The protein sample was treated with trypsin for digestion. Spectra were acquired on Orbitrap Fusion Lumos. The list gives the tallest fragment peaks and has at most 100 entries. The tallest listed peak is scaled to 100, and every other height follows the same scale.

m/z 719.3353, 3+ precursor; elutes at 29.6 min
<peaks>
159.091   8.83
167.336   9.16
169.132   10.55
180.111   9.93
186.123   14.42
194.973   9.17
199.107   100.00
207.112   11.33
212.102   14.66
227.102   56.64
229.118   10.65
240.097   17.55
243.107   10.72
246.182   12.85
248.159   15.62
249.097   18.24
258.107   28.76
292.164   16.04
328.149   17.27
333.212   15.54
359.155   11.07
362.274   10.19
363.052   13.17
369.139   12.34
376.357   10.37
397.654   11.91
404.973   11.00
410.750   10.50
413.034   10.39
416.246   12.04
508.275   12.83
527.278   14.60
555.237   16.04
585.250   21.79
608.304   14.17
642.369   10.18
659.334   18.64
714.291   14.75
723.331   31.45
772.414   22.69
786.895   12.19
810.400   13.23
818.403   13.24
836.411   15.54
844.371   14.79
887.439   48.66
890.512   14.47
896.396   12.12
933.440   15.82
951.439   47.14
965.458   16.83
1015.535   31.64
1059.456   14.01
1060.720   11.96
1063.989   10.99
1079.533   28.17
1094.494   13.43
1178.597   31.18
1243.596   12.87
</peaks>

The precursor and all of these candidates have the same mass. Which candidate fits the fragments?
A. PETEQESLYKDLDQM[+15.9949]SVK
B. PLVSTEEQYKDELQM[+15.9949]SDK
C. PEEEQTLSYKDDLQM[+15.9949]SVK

Answer: A
Matched b and y fragment ions: 12 for A, 0 for B and 9 for C.

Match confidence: 99%
Peaks accounted for: 199.107 a2; 227.102 b2; 229.118 int DL; 240.097 int EQ-H2O; 246.182 y2; 258.107 int EQ; 292.164 int YK; 328.149 b3; 333.212 y3; 359.155 int TEQ; 416.246 y4-CH4SO; 585.250 b5; 608.304 y5; 659.334 y6-CH4SO; 714.291 b6; 723.331 y6; 772.414 y7-CH4SO; 818.403 y7-H2O; 836.411 y7; 887.439 y8-CH4SO; 896.396 b8-H2O; 951.439 y8; 965.458 y16²⁺; 1015.535 y9-CH4SO; 1059.456 b9-H2O; 1079.533 y9; 1178.597 y10-CH4SO